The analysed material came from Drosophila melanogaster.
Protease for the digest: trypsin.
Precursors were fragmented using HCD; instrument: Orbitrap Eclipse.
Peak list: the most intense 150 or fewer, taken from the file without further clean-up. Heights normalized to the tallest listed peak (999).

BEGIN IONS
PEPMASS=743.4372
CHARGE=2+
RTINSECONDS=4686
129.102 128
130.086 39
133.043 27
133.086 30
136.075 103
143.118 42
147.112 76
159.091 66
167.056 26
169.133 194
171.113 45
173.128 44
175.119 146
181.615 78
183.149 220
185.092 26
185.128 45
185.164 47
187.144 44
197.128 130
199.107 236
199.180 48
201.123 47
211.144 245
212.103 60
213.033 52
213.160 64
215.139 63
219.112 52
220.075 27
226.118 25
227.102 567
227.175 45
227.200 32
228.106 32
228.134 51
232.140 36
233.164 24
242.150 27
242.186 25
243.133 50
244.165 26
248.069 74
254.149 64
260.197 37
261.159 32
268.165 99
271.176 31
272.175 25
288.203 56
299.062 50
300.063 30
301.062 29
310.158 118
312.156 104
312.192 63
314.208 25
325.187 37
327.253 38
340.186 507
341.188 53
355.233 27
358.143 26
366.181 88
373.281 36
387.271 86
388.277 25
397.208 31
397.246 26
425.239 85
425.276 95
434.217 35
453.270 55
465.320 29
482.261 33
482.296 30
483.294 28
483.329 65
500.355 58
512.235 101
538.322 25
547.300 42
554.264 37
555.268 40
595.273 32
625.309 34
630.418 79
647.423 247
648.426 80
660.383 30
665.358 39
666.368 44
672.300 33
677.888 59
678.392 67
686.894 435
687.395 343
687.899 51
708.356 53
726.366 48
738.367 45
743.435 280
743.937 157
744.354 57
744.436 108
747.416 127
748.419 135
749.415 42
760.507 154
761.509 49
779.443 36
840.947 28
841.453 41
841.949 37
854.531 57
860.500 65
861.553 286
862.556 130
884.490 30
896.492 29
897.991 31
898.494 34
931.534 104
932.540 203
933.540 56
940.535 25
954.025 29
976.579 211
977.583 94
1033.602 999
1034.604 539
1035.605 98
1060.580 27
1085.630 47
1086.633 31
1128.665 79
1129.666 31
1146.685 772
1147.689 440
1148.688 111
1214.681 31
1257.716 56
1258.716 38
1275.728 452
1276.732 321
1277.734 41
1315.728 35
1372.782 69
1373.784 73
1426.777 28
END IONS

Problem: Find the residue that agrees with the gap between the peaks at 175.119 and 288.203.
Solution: The distance between the peaks is 113.084, which fits the residue mass of leucine or isoleucine (L/I), 113.084.

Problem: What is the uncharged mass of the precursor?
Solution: The expression (m/z − 1.00728) × 2 evaluates to 1484.860 Da.

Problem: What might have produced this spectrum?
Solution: LPELGDTIFIVLR
Confidence in the match: very strong, 99%

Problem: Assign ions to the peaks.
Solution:
ion	m/z
internal LG-CO	143.118
internal LG	171.113
y1	175.119
a2	183.149
internal IV-CO	185.164
internal TI-CO	187.144
internal TI-H2O	197.128
internal PE-CO	199.107
b2	211.144
internal IV	213.160
internal TI	215.139
internal PE	227.102
internal PE 13C	228.106
internal IF-CO	233.164
internal EL	243.133
internal IF	261.159
y2-NH3	271.176
y2	288.203
a3	312.192
b3	340.186
b3 13C	341.188
y3	387.271
y3 13C	388.277
internal PELG	397.208
a4	425.276
b4	453.270
y4-NH3	483.329
y4	500.355
internal PELGD	512.235
y5	647.423
y5 13C	648.426
y12-H2O++	677.888
y12-H2O++ 13C	678.392
y12++	686.894
y12++ 13C	687.395
y12++ 13C2	687.899
b7-H2O	708.356
b7	726.366
p++	743.435
p++ 13C	743.937
p++ 13C2	744.436
y6	760.507
y6 13C	761.509
y7	861.553
y7 13C	862.556
y8	976.579
y8 13C	977.583
y9	1033.602
y9 13C	1034.604
y9 13C2	1035.605
y10	1146.685
y10 13C	1147.689
y10 13C2	1148.688
y11-H2O	1257.716
y11-H2O 13C	1258.716
y11	1275.728
y11 13C	1276.732
y11 13C2	1277.734
y12	1372.782
y12 13C	1373.784

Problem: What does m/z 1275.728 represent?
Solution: Identity of m/z 1275.728: y11 - the last 11 residues (ELGDTIFIVLR), charge 1+.

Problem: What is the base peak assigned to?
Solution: The signal at m/z 1033.602 corresponds to y9, namely the last 9 residues (GDTIFIVLR), charge 1+.

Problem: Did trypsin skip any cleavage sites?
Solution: Missed cleavages: none.